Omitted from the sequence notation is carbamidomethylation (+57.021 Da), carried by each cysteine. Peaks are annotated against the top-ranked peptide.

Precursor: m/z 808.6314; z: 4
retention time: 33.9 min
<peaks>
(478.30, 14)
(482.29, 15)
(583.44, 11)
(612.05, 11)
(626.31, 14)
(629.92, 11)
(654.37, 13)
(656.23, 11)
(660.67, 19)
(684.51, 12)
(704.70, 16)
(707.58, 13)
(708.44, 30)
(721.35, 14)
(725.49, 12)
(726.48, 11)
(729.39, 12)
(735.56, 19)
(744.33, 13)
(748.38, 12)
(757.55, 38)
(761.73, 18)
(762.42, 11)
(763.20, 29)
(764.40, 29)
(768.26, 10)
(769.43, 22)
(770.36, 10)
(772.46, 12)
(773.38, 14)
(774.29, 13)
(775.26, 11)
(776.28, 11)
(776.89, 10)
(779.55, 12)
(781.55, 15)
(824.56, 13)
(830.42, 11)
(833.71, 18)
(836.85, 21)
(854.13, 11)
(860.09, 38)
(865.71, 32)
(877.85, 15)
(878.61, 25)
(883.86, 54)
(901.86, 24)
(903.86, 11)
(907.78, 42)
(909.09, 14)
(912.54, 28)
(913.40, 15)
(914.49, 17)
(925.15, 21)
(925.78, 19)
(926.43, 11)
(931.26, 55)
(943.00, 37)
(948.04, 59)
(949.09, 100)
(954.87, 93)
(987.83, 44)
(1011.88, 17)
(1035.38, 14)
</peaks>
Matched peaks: y18^2 = 912.54; y19^2 = 948.04; y28^3 = 907.78; y29^3 = 931.26; y30^3 = 954.87; y31^3 = 987.83; b9 = 654.37; b10 = 725.49; b8 or b14^2 = 583.44; y17^2 or y27^3 = 883.86
Peptide candidates:
1) GAAAVAAAAATTTHTAAGTNGDEKGNSNIM(ox)SGGNR [almost certain, 99%]
Mass error: -0.2 ppm | Share of listed intensity explained: 29% | Protein match: Uncharacterized protein (TCDM_04906, V5BF96) | Taxon: Trypanosoma cruzi | Order not shown by the fragments: G1-A4, T11-A16, G18-R35

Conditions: Origin (species): Trypanosoma cruzi Dm28c. Experimental condition: strain: Dm28c; treatment: pull-down bait TcSub2. Digestion enzyme: trypsin. Instrument for these spectra: LTQ Orbitrap XL ETD. Fragment m/z values are accurate only to about 0.5.